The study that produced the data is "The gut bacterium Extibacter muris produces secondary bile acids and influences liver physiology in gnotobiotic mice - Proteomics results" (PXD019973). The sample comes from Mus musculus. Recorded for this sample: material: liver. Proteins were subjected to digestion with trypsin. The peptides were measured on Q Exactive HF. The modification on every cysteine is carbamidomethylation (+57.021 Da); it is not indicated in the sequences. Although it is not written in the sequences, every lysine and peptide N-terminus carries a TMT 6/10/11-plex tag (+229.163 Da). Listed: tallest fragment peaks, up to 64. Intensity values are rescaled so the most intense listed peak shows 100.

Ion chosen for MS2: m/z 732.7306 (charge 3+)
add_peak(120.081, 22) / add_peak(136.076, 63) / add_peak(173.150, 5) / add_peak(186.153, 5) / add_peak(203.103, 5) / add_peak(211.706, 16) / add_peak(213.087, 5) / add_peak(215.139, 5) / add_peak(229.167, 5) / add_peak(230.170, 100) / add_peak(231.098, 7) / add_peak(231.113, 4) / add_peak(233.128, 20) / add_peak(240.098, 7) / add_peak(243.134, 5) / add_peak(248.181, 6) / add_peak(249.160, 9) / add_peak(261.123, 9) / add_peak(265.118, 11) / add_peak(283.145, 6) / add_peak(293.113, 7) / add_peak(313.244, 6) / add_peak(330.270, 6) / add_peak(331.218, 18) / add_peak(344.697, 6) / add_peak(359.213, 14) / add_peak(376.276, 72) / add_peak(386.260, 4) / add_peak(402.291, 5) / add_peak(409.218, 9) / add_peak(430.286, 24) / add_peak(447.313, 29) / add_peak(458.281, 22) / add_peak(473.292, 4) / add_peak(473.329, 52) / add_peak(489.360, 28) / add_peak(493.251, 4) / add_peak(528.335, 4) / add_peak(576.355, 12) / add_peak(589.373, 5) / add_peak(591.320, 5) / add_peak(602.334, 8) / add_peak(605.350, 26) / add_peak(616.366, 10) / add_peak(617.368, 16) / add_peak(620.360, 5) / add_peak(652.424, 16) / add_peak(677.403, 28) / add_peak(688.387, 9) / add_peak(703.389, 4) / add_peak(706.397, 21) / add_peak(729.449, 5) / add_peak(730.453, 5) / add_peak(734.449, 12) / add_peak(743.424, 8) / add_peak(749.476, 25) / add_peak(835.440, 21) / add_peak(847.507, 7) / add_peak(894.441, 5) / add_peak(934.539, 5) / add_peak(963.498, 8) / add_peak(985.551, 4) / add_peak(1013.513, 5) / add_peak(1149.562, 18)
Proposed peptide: EVFTEQADLSGITEAK (prob. 0.99)
Elemental formula: C91[13C]8H160N20[15N]2O33
Calculated mass: 2195.1727 Da
Error: -1.3 ppm
Intensity explained: 49%
Bonds covered: 13 of 15
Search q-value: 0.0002
Organism: Mus musculus
Residues the ladder does not order: A7-D8, G11-I12
What each peak is: 120.08: imm(F); 230.17: intact tag; 331.22: a1; 359.21: b1; 376.28: y1; 430.29: a2; 447.31: y2; 458.28: b2; 576.36: y3; 605.35: b3; 677.40: y4; 688.39: b4-H2O; 706.40: b4; 835.44: b5; 847.51: y6; 934.54: y7; 963.50: b6; 1149.56: b8